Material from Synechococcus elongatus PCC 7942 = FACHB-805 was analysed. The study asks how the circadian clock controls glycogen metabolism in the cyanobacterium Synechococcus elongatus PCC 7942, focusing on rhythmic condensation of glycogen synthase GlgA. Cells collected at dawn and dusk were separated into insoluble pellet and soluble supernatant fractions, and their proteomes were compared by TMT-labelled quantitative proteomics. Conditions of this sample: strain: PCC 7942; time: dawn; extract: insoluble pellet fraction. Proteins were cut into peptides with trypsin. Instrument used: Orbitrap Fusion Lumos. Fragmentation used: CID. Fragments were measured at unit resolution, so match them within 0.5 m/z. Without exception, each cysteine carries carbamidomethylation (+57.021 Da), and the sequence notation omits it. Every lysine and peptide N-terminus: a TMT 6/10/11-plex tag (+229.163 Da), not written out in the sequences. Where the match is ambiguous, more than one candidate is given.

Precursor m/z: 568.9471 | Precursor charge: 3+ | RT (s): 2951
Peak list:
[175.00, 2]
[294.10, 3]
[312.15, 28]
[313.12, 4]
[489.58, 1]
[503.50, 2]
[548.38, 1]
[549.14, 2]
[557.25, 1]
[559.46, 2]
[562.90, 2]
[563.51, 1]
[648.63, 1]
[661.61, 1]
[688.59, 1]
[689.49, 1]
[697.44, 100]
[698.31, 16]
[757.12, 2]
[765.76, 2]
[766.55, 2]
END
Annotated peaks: 697.44 -> b10²⁺, 312.15 -> y2, 294.10 -> y2-H2O, 562.90 -> precursor-H2O³⁺
Candidate: REYAQQESGDHR
Match probability: 0.90
Other contenders: none in contention
Modifications: only the fixed ones
Molecular formula: C67[13C]4H110N23[15N]O25
Intensity explained: 76%
Bond coverage: 1 of 11
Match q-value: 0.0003